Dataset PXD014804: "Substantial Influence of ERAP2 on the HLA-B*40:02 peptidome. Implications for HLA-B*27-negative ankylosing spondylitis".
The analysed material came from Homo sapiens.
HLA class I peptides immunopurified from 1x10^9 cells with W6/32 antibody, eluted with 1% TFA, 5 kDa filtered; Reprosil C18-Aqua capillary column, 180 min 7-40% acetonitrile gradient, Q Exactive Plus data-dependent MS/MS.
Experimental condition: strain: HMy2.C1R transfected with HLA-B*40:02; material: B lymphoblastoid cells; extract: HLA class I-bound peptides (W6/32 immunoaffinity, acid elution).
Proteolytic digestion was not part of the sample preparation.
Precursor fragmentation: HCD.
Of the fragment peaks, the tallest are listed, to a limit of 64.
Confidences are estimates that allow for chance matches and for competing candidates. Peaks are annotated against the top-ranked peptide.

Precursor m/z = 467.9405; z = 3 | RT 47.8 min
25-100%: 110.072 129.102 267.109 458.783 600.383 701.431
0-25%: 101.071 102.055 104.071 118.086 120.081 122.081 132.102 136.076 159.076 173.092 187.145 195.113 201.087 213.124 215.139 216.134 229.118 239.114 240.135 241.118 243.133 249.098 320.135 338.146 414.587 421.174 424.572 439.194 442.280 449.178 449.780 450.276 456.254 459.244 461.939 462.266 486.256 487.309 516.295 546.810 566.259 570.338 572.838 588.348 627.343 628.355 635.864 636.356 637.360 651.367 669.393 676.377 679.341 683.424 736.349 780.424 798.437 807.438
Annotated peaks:
imm Q 101.071
imm E 102.055
y1 132.102
b2-H2O 240.135
b2-NH3 241.118
y2-NH3 243.133
internal TIRA 442.280
y8-H2O++ 449.780
y8++ 458.783
parent-H2O+++ 461.939
parent-NH3+++ 462.266
b4 486.256
y9++ 516.295
y10++ 572.838
y5 600.383
b11-NH3++ 627.343
y11-H2O++ 628.355
b11++ 635.864
y11++ 637.360
y6-H2O 683.424
y6 701.431
Hits:
1. KELDSKTIRAQL - 0.99
Formula: C60H108N18O20 | Monoisotopic mass: 1400.7987 Da | Matched intensity: 37% | Bonds covered: 7 of 11 | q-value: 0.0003 | Protein: Double-strand-break repair protein rad21 homolog (RAD21, O60216) | Protein positions: 330-341 | Precursor neutral mass: 1400.800 Da | Stretches of unproven order: S5-K6, I8-Q11